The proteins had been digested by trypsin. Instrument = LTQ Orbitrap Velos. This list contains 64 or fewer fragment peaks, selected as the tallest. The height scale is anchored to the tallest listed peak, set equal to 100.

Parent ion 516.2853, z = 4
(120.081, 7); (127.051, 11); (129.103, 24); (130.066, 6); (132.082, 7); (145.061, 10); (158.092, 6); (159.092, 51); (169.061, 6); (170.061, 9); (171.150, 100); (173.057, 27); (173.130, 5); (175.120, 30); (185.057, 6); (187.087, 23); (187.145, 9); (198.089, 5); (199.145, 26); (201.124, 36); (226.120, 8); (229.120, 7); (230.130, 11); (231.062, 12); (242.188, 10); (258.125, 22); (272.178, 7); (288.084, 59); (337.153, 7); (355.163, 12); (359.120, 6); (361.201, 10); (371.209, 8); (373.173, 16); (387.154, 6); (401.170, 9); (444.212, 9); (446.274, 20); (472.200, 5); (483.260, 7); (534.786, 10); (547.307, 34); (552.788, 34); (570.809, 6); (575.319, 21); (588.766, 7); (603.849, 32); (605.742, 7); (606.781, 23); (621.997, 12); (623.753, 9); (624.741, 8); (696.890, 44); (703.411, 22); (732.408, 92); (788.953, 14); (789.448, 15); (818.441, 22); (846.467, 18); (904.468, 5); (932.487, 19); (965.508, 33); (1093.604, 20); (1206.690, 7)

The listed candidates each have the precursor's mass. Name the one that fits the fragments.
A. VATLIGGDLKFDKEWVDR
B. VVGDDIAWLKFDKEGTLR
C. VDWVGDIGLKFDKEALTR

Answer B: VVGDDIAWLKFDKEGTLR. A count of matched b and y ions gives 1 for A, 18 for B and 1 for C.

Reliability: 0.99
Matched peaks: 120.081 = immonium F, 145.061 = int(GD-CO), 158.092 = y1-NH3, 159.092 = immonium W, 171.150 = a2, 173.057 = int(GD), 175.120 = y1, 199.145 = b2, 201.124 = int(DI-CO), 229.120 = int(DI), 230.130 = int(AW-CO), 231.062 = int(DD), 242.188 = int(LK), 258.125 = int(AW), 288.084 = int(GDD), 355.163 = int(DKE-H2O), 371.209 = int(IAW), 373.173 = int(DKE), 387.154 = int(VGDD), 401.170 = int(GDDI), 446.274 = y4, 483.260 = y8^2, 547.307 = y9^2, 575.319 = y5, 603.849 = y10^2, 621.997 = y16^3, 696.890 = y11^2, 703.411 = y6, 732.408 = y12^2, 788.953 = y13^2, 789.448 = y13^2 isotope, 818.441 = y7, 846.467 = y14^2, 932.487 = y16^2, 965.508 = y8, 1093.604 = y9, 1206.690 = y10